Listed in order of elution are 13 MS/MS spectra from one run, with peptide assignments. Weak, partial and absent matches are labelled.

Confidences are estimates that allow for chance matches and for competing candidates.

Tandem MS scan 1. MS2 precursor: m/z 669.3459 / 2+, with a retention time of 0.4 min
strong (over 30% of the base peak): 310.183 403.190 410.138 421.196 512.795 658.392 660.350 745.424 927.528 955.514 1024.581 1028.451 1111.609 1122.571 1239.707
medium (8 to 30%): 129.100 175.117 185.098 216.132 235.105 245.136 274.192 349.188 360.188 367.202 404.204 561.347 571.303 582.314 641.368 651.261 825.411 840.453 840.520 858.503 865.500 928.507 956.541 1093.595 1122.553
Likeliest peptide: KSPS[Phospho]ISPSVSLR
Posterior probability: 98%
PTMs: phosphorylation on S4
Share of listed intensity explained: 40%
Precursor neutral mass: 1336.677 Da
Interpreted peaks:
y1+: 175.117
b2+: 216.132
y10-H3PO4++: 512.795
y5+: 561.347
b6-H3PO4+: 582.314
y6-NH3+: 641.368
y6+: 658.392
precursor-H2O++: 660.350
y7+: 745.424
y8+: 858.503
y9-H3PO4+: 927.528
y10-H3PO4+: 1024.581
y11-H3PO4+: 1111.609
y10+: 1122.553

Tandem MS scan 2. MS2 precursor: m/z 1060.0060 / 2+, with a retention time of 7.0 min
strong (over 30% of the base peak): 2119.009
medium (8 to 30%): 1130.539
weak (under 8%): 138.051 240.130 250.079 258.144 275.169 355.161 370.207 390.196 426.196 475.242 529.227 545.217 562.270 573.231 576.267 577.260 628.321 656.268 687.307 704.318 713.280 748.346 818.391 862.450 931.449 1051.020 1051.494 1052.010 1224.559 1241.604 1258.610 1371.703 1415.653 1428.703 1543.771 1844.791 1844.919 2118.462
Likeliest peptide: AGISNM[Oxidation]TGLQGAANIQGEDQK
Posterior probability: 90%
PTMs: oxidation on M6
Share of listed intensity explained: 81%
Precursor neutral mass: 2117.997 Da
Interpreted peaks:
y2-NH3+: 258.144
y2+: 275.169
LQGA internal: 370.207
y3+: 390.196
b5-NH3+: 426.196
b6-NH3+: 573.231
y5+: 576.267
y6-NH3+: 687.307
y6+: 704.318
y8+: 931.449
precursor-H2O++: 1051.020
precursor-NH3++: 1051.494
y11+: 1130.539
y12+: 1258.610
y13+: 1371.703
y14+: 1428.703
b16+: 1543.771
precursor+: 2119.009

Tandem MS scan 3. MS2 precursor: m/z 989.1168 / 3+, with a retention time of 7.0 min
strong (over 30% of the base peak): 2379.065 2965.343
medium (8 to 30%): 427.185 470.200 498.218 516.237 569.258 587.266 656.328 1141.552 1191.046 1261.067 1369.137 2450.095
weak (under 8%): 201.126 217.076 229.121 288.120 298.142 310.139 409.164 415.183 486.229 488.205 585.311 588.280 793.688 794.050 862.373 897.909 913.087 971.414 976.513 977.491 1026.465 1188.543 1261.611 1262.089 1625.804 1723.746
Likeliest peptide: EVSEAAPTESAVAPAADT[Phospho]PDRVATSDEKA
Posterior probability: 70%
Alternative assignments: EVSEAAPTESAVAPAADTPDRVATS[Phospho]DEKA (15%); EVSEAAPTESAVAPAADTPDRVAT[Phospho]SDEKA (5%)
Precursor neutral mass: 2964.329 Da
Interpreted peaks (top candidate):
a2+: 201.126
b2+: 229.121
SEA internal: 288.120
b3-H2O+: 298.142
PTES internal: 415.183
b4-H2O+: 427.185
b5-H2O+: 498.218
b5+: 516.237
b6-H2O+: 569.258
b6+: 587.266
y16++: 862.373
y17++: 897.909
y9+: 976.513
y20-H3PO4++: 977.491
y20++: 1026.465
y25++: 1261.067
y27++: 1369.137
y16-H3PO4+: 1625.804
y16+: 1723.746
y23+: 2379.065
y24+: 2450.095

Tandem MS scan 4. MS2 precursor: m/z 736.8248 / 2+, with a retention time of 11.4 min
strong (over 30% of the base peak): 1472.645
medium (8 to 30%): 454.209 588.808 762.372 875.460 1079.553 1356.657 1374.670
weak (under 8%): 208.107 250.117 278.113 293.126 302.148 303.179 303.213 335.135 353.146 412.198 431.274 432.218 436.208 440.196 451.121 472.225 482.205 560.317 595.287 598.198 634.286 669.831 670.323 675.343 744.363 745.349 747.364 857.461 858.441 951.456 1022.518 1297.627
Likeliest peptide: [Acetyl]-SS[Phospho]PGFLSDEQRK
Posterior probability: 90%
Alternative assignments: [Acetyl]-S[Phospho]SPGFLSDEQRK (10%)
PTMs: acetylation on the N-terminus and phosphorylation on S2
Share of listed intensity explained: 65%
Precursor neutral mass: 1471.635 Da
Interpreted peaks (top candidate):
PGF internal: 302.148
y2+: 303.213
b4-H3PO4+: 353.146
y3+: 431.274
b4+: 451.121
y4+: 560.317
y10++: 588.808
b5+: 598.198
y5+: 675.343
y6-H2O+: 744.363
y6-NH3+: 745.349
y6+: 762.372
y7-H2O+: 857.461
y7-NH3+: 858.441
y7+: 875.460
y8+: 1022.518
y9+: 1079.553
precursor+: 1472.645

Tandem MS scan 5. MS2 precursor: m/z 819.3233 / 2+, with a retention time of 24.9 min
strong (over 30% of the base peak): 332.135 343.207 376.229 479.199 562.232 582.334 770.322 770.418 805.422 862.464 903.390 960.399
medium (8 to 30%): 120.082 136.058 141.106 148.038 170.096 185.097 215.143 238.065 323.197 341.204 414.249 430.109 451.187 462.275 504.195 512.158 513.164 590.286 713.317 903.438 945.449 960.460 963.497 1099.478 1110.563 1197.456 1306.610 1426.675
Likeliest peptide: FDS[Phospho]FTGPGS[Phospho]PAAPAR
Posterior probability: 99%
PTMs: phosphorylation on S3 and phosphorylation on S9
Share of listed intensity explained: 45%
Precursor neutral mass: 1636.632 Da
Interpreted peaks:
imm. F: 120.082
y3+: 343.207
y4+: 414.249
b3+: 430.109
b4-H3PO4+: 479.199
y6+: 582.334
precursor-H3PO4++: 770.322
y9-H3PO4+: 805.422
y10-H3PO4+: 862.464
y11-H3PO4+: 963.497
y12-H3PO4+: 1110.563
b12-H3PO4+: 1197.456

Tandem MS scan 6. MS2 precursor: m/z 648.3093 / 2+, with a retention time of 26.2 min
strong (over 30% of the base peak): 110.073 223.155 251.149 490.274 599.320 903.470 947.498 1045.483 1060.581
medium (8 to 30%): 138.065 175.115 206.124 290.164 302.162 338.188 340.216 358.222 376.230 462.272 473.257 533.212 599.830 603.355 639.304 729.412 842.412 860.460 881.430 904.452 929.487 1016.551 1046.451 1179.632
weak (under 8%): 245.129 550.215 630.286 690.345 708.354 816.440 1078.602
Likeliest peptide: HLSS[Phospho]TSLPFAR
Posterior probability: 40%
Alternative assignments: HLSSTS[Phospho]LPFAR (35%); HLSST[Phospho]SLPFAR (20%)
Precursor neutral mass: 1294.604 Da
Interpreted peaks (top candidate):
imm. H: 110.073
a2+: 223.155
PF internal: 245.129
b2+: 251.149
b3+: 338.188
y4-NH3+: 473.257
y4+: 490.274
precursor-H3PO4++: 599.320
y5+: 603.355
precursor-H2O++: 639.304
b7-H3PO4+: 708.354
y8-H3PO4+: 860.460
y9-H3PO4+: 947.498
y9+: 1045.483
y10-H3PO4+: 1060.581

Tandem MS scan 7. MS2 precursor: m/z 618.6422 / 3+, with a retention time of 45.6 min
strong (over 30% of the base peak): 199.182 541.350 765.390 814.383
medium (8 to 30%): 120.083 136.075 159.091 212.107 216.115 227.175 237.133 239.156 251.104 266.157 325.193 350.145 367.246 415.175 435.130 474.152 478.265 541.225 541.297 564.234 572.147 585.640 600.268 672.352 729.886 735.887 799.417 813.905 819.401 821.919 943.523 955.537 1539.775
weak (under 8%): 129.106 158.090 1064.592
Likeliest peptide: IIADYVGS[Phospho]PTTDPLRR
Posterior probability: 90%
PTMs: phosphorylation on S8
Share of listed intensity explained: 55%
Precursor neutral mass: 1852.905 Da
Interpreted peaks:
imm. Y: 136.075
y1-NH3+: 158.090
a2+: 199.182
b2+: 227.175
PLR internal: 367.246
y8++: 478.265
y10-H3PO4++: 541.297
y4+: 541.350
y12-H3PO4++: 672.352
y14-H3PO4++: 765.390
y14++: 814.383
y15-H3PO4++: 821.919
y8+: 955.537

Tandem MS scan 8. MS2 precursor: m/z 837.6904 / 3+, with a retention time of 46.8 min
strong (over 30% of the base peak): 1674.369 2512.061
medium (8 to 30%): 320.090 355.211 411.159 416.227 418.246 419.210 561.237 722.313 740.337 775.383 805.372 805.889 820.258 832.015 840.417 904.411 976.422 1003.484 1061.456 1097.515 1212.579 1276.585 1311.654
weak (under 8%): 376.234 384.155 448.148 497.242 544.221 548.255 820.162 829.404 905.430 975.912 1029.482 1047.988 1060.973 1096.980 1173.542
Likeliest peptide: GDM[Oxidation]AGLSSS[Phospho]PHVDGSLENLEPM[Oxidation]R
Posterior probability: 65%
Alternative assignments: GDM[Oxidation]AGLSS[Phospho]SPHVDGSLENLEPM[Oxidation]R (10%); GDM[Oxidation]AGLS[Phospho]SSPHVDGSLENLEPM[Oxidation]R (5%); other (20%)
Precursor neutral mass: 2510.049 Da
Interpreted peaks (top candidate):
b3+: 320.090
y3-CH4SO+: 355.211
y3+: 419.210
b5+: 448.148
y4+: 548.255
b6+: 561.237
y6+: 775.383
y14++: 805.372
precursor-NH3+++: 832.015
y7-CH4SO+: 840.417
y7+: 904.411
y17++: 975.912
y19++: 1060.973
y11-CH4SO+: 1212.579
y11+: 1276.585
y12-CH4SO+: 1311.654

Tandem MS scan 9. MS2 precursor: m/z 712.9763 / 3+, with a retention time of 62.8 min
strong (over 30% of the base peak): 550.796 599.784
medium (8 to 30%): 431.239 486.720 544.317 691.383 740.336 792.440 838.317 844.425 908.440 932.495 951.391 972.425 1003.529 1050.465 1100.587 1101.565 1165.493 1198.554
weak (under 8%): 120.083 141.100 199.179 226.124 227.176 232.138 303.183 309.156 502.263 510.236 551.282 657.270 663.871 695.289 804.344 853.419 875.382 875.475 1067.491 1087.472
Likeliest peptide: RNDS[Phospho]IDGLVDPAFM[Oxidation]SM[Oxidation]TR
Posterior probability: 90%
PTMs: phosphorylation on S4, oxidation on M14 and oxidation on M16
Share of listed intensity explained: 27%
Precursor neutral mass: 2135.907 Da
Interpreted peaks:
imm. F: 120.083
y8++: 486.720
y4+: 510.236
y5+: 657.270
b7-H3PO4+: 740.336
y6+: 804.344
b7+: 838.317
b8-H3PO4+: 853.419
y7+: 875.382
b8+: 951.391
y8+: 972.425
b9+: 1050.465
b10-H3PO4+: 1067.491
y9+: 1087.472
b10+: 1165.493

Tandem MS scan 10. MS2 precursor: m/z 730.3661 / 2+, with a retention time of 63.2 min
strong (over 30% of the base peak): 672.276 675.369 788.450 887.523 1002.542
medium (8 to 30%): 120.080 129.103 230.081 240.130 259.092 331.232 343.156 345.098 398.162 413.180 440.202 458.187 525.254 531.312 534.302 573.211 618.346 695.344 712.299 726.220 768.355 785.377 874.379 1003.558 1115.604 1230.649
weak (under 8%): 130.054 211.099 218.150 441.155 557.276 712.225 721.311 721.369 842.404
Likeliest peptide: DNDLDVLGSAELAK
Posterior probability: 99%
PTMs: none
Share of listed intensity explained: 71%
Precursor neutral mass: 1458.718 Da
Interpreted peaks:
y1-H2O+: 129.103
y2+: 218.150
b2+: 230.081
y3+: 331.232
b3+: 345.098
b4-NH3+: 441.155
b4+: 458.187
y5+: 531.312
b5+: 573.211
y6+: 618.346
b6+: 672.276
y7+: 675.369
precursor-H2O++: 721.369
b7-NH3+: 768.355
b7+: 785.377
y8+: 788.450
b8+: 842.404
y9+: 887.523
y10+: 1002.542
y12+: 1230.649

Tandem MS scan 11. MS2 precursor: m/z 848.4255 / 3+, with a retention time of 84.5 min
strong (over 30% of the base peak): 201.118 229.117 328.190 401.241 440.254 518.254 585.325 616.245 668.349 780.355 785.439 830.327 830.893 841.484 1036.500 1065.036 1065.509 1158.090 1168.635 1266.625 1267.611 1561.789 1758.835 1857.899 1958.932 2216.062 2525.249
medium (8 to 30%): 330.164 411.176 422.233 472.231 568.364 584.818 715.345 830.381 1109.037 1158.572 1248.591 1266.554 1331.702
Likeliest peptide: LDVSGLTVVTEYPTETATRVS[Phospho]PK
Posterior probability: 95%
PTMs: phosphorylation on S21
Share of listed intensity explained: 68%
Precursor neutral mass: 2542.255 Da
Interpreted peaks:
b2+: 229.117
b3+: 328.190
VTE internal: 330.164
TVVT internal: 401.241
b5+: 472.231
y5-H3PO4+: 568.364
y11-H3PO4++: 584.818
b6+: 585.325
b7-H2O+: 668.349
y12++: 715.345
b8+: 785.439
y14++: 830.381
y8-H3PO4+: 841.484
y18++: 1036.500
y19++: 1065.036
y21++: 1158.090
y11-H3PO4+: 1168.635
y11-H2O+: 1248.591
y11+: 1266.625
y12-H3PO4+: 1331.702
y14-H3PO4+: 1561.789
y15+: 1758.835
y16+: 1857.899
y17+: 1958.932
y20+: 2216.062

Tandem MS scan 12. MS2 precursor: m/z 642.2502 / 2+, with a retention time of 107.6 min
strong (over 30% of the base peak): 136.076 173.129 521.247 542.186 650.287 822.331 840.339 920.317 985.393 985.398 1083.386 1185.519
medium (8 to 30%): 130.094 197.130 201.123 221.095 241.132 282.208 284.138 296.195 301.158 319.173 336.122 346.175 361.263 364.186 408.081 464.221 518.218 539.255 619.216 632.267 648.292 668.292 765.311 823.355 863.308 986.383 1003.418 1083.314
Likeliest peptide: SLYGDEGYGS[Phospho]R
Posterior probability: 99%
PTMs: phosphorylation on S10
Share of listed intensity explained: 62%
Precursor neutral mass: 1282.486 Da
Interpreted peaks:
imm. Y: 136.076
a2+: 173.129
b2+: 201.123
y3-H3PO4+: 301.158
YGD internal: 336.122
b3-H2O+: 346.175
b3+: 364.186
y4-H3PO4+: 464.221
b5-H2O+: 518.218
y5-H3PO4+: 521.247
y9++: 542.186
y5+: 619.216
y6-H3PO4+: 650.287
y7-H3PO4+: 765.311
y8-H3PO4+: 822.331
y7+: 863.308
y8+: 920.317
y9-H3PO4+: 985.398
y9+: 1083.386

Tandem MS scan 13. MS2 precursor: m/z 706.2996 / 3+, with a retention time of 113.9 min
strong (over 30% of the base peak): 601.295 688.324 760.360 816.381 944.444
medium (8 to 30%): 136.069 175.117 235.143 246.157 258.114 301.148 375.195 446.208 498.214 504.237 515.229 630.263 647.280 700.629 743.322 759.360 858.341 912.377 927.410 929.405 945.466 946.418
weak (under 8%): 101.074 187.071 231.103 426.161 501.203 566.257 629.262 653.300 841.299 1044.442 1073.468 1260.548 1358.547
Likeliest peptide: VYS[Phospho]NSNLGEEQGASPEEAR
Posterior probability: 60%
Alternative assignments: VYSNS[Phospho]NLGEEQGASPEEAR (35%)
Precursor neutral mass: 2115.877 Da
Interpreted peaks (top candidate):
y1+: 175.117
GE internal: 187.071
a2+: 235.143
y2+: 246.157
y5++: 301.148
y3+: 375.195
b4-H3PO4+: 446.208
y4+: 504.237
y5+: 601.295
b6-H3PO4+: 647.280
y6+: 688.324
precursor-NH3+++: 700.629
y7+: 759.360
b7-H3PO4+: 760.360
y8+: 816.381
b7-NH3+: 841.299
b7+: 858.341
y9-NH3+: 927.410
y9+: 944.444
b9-H3PO4+: 946.418
y10+: 1073.468
b12-H3PO4+: 1260.548
b12+: 1358.547

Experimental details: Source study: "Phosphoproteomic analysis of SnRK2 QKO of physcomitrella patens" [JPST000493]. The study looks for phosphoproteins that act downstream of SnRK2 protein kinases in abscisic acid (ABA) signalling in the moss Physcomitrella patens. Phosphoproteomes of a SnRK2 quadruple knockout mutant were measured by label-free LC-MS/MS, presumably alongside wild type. Digestion enzyme: trypsin. The experiment used TripleTOF 5600 as its mass spectrometer.